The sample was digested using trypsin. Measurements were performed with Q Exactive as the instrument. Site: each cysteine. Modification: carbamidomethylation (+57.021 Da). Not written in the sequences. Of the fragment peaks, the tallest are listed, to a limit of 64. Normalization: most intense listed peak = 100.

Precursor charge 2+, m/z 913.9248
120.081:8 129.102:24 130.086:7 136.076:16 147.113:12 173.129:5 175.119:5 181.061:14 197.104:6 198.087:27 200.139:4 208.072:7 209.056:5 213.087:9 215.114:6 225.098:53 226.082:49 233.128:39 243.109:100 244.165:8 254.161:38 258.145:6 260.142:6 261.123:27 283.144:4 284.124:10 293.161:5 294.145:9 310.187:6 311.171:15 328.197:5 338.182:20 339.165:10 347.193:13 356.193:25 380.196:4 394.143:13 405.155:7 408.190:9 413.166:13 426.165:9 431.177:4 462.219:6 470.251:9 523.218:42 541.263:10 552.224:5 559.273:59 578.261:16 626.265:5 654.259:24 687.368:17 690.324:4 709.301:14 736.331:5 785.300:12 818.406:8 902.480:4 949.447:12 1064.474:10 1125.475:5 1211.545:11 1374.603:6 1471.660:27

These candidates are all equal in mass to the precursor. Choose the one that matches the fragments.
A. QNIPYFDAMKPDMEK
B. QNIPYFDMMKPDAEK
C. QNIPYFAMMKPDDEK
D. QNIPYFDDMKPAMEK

Option B: QNIPYFDMMKPDAEK. In terms of matched b and y ions, the counts are 9 for A, 14 for B, 8 for C and 9 for D.

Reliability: 0.99
Peak assignments: {"243.109": "b2", "559.273": "y5", "225.098": "b2-H2O", "226.082": "b2-NH3", "523.218": "int(PYFD)", "233.128": "int(PY-CO)", "1471.660": "y12", "261.123": "int(PY)", "356.193": "b3", "129.102": "y1-H2O", "654.259": "int(PYFDM)", "338.182": "b3-H2O", "687.368": "y6", "136.076": "Imm-Y", "413.166": "int(PDAE)", "394.143": "int(FDM)", "347.193": "y3", "785.300": "int(PYFDMM)", "147.113": "y1", "949.447": "y8", "1211.545": "y10", "284.124": "int(PDA)", "339.165": "b3-NH3", "541.263": "y5-H2O", "1064.474": "y9", "426.165": "int(YFD)", "408.190": "int(PYF)", "213.087": "int(PD)", "818.406": "y7", "120.081": "Imm-F", "130.086": "y1-NH3", "258.145": "y2-H2O", "260.142": "int(MK)", "1374.603": "y11", "462.219": "y4", "215.114": "a2", "328.197": "a3", "736.331": "y12++"}